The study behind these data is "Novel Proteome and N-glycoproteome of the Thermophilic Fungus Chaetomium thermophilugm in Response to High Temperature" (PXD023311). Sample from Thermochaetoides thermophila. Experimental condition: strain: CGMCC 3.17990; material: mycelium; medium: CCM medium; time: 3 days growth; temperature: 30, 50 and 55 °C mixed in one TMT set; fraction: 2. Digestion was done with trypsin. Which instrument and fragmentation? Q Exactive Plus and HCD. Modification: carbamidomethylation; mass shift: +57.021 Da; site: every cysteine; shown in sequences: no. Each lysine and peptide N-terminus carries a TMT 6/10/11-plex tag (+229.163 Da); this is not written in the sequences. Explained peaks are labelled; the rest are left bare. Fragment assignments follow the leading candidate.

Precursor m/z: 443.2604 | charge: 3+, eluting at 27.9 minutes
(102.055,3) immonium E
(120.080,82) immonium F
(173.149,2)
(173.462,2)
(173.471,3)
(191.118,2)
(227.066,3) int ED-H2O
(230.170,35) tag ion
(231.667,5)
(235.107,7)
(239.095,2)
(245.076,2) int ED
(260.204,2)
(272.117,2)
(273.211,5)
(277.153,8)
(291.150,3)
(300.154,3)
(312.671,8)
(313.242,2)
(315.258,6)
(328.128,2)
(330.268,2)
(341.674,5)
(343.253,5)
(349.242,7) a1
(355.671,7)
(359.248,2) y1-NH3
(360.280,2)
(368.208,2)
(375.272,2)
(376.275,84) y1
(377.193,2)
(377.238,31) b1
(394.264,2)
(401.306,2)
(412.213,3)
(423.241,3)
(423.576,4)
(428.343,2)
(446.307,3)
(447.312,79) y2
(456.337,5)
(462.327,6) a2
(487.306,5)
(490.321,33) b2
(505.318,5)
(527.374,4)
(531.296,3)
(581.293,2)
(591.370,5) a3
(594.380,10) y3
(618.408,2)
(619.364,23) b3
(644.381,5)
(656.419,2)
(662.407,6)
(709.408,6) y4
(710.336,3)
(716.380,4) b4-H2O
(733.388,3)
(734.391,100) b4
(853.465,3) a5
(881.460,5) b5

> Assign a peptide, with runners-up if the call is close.
  FIEDFAK | 0.99